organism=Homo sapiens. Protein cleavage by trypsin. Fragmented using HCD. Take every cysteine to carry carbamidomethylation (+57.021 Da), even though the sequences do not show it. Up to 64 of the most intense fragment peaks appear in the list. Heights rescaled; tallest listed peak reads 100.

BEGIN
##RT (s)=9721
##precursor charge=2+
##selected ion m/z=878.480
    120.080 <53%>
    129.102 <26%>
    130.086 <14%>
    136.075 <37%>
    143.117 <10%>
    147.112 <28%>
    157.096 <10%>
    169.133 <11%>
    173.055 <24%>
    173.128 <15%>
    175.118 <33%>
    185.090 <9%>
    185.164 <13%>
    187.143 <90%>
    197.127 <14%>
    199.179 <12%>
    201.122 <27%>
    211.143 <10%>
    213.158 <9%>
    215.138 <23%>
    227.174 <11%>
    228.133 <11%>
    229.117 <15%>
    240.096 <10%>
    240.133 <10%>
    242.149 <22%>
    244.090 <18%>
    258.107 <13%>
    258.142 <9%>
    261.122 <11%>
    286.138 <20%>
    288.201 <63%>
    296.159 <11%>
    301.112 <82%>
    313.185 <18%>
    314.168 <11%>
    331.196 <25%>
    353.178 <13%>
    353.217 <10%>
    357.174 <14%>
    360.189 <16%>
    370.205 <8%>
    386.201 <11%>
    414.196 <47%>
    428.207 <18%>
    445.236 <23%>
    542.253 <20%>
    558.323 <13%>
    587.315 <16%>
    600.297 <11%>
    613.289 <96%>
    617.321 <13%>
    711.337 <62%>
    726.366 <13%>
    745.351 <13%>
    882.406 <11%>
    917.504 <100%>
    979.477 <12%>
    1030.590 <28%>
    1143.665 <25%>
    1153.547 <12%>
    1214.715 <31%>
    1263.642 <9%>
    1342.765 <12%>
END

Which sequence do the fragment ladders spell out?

The uncharged mass of the precursor at m/z 878.480 (2+) is 1754.945 Da.

Series: y; read from: C-terminus; start: water plus a proton (19.018):
y1 147.112: +128.094 = K
y3 331.196: +184.084 = a gap consistent with P + S
y4 445.236: +114.040 = N
y5 558.323: +113.087 = L/I
y 917.504: +359.181 = an unread stretch
y 1030.590: +113.086 = L/I
y 1143.665: +113.075 = L/I
y 1214.715: +71.050 = A
y 1342.765: +128.050 = Q
Step from the final y ion to the whole peptide (MH+): 413.19 = an unread stretch

With a proton (1.007) as the starting point, the b ladder from the N-terminus reads:
b 173.055: +172.048 = a gap consistent with D + G
b 301.112: +128.057 = Q
b 414.196: +113.084 = L/I
b 542.253: +128.057 = Q
b 613.289: +71.036 = A
b 726.366: +113.077 = L/I

Result: [172.048 Da]QLQALL[359.181 Da]LN[184.084 Da]K, incomplete where a mass is shown. L = Leu or Ile.

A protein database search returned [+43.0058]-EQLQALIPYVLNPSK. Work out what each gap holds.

[+43.0058]-E accounts for the 172.048 gap (calc. 172.048).
PYV accounts for the 359.181 gap (calc. 359.185).
PS accounts for the 184.084 gap (calc. 184.085).
The peptide's calculated mass is 1754.957 Da.

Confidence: 0.99
Labelled peaks:
129.102,y1-H2O
130.086,y1-NH3
136.075,imm Y
147.112,y1
157.096,int PS-CO
173.055,b1
185.090,int PS
185.164,int VL-CO
199.179,int LI-CO
211.143,int IP
213.158,int VL
227.174,int LI
228.133,int LN
242.149,int QL
261.122,int PY
301.112,b2
313.185,y3-H2O
314.168,y3-NH3
331.196,y3
360.189,int PYV
370.205,int QLQ
386.201,a3
414.196,b3
428.207,y4-NH3
445.236,y4
542.253,b4
558.323,y5
587.315,int PYVLN
613.289,b5
726.366,b6
917.504,y8
1030.590,y9
1143.665,y10
1214.715,y11
1342.765,y12